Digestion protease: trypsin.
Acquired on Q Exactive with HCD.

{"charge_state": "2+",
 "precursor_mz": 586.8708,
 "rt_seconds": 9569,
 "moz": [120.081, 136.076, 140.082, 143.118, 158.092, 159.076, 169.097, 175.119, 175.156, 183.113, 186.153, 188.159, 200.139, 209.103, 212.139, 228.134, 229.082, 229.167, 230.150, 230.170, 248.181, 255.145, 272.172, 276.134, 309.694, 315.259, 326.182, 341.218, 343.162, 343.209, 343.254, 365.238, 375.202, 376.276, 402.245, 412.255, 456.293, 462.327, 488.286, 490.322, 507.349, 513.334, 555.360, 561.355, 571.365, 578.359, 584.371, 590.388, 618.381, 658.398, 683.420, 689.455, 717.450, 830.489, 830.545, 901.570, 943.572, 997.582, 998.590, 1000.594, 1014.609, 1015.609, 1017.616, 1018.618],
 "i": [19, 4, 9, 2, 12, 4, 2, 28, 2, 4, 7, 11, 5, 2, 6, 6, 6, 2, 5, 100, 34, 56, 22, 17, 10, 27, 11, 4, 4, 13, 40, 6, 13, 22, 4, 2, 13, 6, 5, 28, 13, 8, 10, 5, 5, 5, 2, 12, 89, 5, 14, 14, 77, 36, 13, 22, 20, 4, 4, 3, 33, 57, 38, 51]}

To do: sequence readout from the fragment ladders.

Precursor neutral mass is 1171.727 Da (m/z 586.8708, charge state 2+).

The y series goes from the C-terminus, and its starting value is water plus a proton (19.018):
y1 175.119: +156.101 = R
y2 272.172: +97.053 = P
y3 343.209: +71.037 = A
y4 456.293: +113.084 = L/I
y5 555.360: +99.067 = V
y6 683.420: +128.060 = Q
y7 830.489: +147.069 = F
Mass difference, last y ion to MH+: 342.25 = L/I with the terminal +229.16

b-ion series, N-terminus onward, starting at 1.007 (a proton):
b1 343.254: +342.247 = L/I with the terminal +229.16
b2 490.322: +147.068 = F
b3 618.381: +128.059 = Q
b4 717.450: +99.069 = V
b6 901.570: +184.120 = a gap that fits A + L/I (order open)
Interval from the last b ion to the full peptide (MH+ less H2O): 253.15 = a gap that fits P + R (order open)

Match: [+229.1629]-LFQVLAPR, calculated mass 1171.728 Da. Telling L from I takes more than these masses.

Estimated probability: 99%
Annotation: 120.081 (immonium F), 158.092 (y1-NH3), 169.097 (int AP), 175.119 (y1), 200.139 (int QV-CO), 228.134 (int QV), 230.170 (whole tag), 255.145 (y2-NH3), 272.172 (y2), 276.134 (int FQ), 315.259 (a1), 326.182 (y3-NH3), 341.218 (int QVL), 343.209 (y3), 343.254 (b1), 375.202 (int FQV), 412.255 (int QVLA), 456.293 (y4), 462.327 (a2), 488.286 (int FQVL), 490.322 (b2), 555.360 (y5), 578.359 (precursor-NH3^2), 590.388 (a3), 618.381 (b3), 683.420 (y6), 689.455 (a4), 717.450 (b4), 830.489 (y7), 901.570 (b6)